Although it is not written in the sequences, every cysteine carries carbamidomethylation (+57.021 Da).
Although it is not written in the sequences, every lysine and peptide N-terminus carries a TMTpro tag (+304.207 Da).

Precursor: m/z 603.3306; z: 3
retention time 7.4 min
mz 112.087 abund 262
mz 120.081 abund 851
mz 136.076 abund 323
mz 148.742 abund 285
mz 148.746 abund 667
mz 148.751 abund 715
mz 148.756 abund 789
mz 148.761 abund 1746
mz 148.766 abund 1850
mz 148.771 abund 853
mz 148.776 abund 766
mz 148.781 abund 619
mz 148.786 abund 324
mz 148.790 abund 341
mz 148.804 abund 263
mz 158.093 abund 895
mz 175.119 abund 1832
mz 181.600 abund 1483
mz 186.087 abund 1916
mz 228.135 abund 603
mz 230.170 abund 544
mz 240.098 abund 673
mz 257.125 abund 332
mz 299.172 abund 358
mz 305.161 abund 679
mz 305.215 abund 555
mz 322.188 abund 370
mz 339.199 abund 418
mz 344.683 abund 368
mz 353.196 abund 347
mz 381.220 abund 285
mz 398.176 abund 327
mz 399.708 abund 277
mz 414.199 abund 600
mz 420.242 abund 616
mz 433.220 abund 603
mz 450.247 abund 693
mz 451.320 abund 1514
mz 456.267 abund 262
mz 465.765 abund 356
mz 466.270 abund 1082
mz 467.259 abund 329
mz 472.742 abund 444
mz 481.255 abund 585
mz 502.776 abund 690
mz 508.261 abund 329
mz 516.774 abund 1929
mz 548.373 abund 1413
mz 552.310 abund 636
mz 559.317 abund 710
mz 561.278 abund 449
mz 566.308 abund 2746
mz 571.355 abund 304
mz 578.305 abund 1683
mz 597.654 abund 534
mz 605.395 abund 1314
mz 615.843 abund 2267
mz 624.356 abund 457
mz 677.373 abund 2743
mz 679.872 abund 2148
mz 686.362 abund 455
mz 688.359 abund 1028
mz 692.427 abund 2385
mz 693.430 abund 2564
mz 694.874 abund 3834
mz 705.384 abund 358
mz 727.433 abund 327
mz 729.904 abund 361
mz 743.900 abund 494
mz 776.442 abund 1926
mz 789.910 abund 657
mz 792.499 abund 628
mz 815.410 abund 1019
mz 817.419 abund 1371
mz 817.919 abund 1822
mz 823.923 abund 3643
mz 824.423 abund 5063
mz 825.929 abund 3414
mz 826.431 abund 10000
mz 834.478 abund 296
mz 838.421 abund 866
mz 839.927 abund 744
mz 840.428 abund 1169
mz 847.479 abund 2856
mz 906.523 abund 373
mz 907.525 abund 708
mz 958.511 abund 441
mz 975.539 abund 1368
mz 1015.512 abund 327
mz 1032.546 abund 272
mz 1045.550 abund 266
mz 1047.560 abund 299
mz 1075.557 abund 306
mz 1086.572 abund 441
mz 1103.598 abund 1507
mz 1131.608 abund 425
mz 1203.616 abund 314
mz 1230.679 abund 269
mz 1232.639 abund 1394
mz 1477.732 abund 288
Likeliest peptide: DREQQAVVQQFR (prob. 99%)
PTMs: only the fixed ones
Calculated monoisotopic mass: 1806.9661 Da
Explained intensity: 41%
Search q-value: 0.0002
Protein match: tRNA-splicing endonuclease subunit Sen54 (Tsen54, Q8C2A2)
Species: Mus musculus
Measured neutral mass: 1806.970 Da
Residues whose order the peaks leave open: none
Identified fragments: 175.12 y1, 322.19 y2, 450.25 y3, 578.31 y4, 677.37 y5, 776.44 y6, 847.48 y7, 975.54 y8, 1103.60 y9, 1232.64 y10, 694.87 y11 2+, 420.24 b1, 705.38 b3, 353.20 b3 2+, 481.26 b5 2+, 1032.55 b6, 516.77 b6 2+, 1131.61 b7, 566.31 b7 2+, 1230.68 b8, 615.84 b8 2+, 679.87 b9 2+, 743.90 b10 2+, 158.09 y1-NH3, 305.16 y2-NH3, 433.22 y3-NH3, 561.28 y4-NH3, 958.51 y8-NH3, 1086.57 y9-NH3, 686.36 y11-NH3 2+, 559.32 b2-NH3, 688.36 b3-NH3, 344.68 b3-NH3 2+, 472.74 b5-NH3 2+, 1015.51 b6-NH3, 508.26 b6-NH3 2+, 597.65 parent-NH3 3+, 228.14 internal-VQ, 257.13 internal-QQ, 299.17 internal-QAV, 112.09 imm. R-NH3, 120.08 imm. F, 305.22 intact tag

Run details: Taxonomy: Mus musculus. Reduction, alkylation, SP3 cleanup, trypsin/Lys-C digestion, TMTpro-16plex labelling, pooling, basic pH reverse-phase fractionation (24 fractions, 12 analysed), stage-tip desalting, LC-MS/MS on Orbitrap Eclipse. The sample: multiplex: pooled TMTpro-16plex channels of mixed experimental conditions. Peptides were generated by digestion with trypsin. Recorded with HCD fragmentation (instrument: Orbitrap Eclipse).